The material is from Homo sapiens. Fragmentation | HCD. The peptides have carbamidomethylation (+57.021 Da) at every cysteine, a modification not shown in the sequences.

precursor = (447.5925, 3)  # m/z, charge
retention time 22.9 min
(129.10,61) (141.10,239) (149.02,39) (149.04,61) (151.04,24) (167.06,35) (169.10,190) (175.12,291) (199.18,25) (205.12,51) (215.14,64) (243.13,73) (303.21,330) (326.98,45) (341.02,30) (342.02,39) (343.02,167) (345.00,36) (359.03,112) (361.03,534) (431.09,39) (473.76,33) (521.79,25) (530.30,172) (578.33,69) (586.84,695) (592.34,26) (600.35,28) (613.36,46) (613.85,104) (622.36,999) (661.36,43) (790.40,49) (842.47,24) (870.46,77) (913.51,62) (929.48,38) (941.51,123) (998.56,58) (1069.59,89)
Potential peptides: {"PALIRETQEKR": "99%"}
Mods: none | Chemical formula: C57H101N19O18 | Theoretical neutral mass: 1339.7572 Da | Precursor mass error: -1.1 ppm | Share of listed intensity explained: 63% | Cleavages seen: 8 of 10 | Organism: Homo sapiens
Fragment matches: 622.36 [y10^2], 586.84 [y9^2], 303.21 [y2], 175.12 [y1], 141.10 [a2], 169.10 [b2], 530.30 [y8^2], 613.85 [y10-17^2], 578.33 [y9-17^2], 790.40 [y6], 613.36 [y10-18^2], 661.36 [y5], 929.48 [y7-17], 473.76 [y7^2], 521.79 [y8-17^2]